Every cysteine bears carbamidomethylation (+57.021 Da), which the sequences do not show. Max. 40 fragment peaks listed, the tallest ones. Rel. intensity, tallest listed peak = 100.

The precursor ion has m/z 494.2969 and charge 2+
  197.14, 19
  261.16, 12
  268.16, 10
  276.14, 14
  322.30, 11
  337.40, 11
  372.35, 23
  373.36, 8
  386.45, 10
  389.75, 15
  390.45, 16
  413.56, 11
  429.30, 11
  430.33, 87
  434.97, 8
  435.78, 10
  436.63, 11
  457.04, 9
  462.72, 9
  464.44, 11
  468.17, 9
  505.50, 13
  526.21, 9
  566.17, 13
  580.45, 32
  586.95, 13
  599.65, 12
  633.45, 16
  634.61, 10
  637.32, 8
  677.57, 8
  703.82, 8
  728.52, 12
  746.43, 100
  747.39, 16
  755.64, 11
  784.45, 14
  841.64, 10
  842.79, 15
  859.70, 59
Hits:
- KILKDEGGK | almost certain, 99%
Modifications: none; Monoisotopic mass: 986.5760 Da; Precursor error: +3.2 ppm; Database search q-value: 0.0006; Observed mass: 986.579 Da; Stretches of unproven order: none
Fragment matches: 261.16 [y3]; 337.40 [b3-H2O]; 390.45 [y4]; 430.33 [y8++]; 505.50 [y5]; 580.45 [b5-H2O]; 633.45 [y6]; 746.43 [y7]; 747.39 [y7 isotope]; 784.45 [b7]; 841.64 [b8]; 859.70 [y8]

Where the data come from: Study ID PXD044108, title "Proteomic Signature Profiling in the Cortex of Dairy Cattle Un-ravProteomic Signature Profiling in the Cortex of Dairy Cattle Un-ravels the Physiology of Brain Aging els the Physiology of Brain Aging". The sample material stems from Bos taurus. Recorded for this sample: material: brain cortex; health: healthy; treatment: aged (16-24 years). enzyme=trypsin. Setup: LTQ Orbitrap, CID. Expect fragment mass errors of up to 0.5 m/z.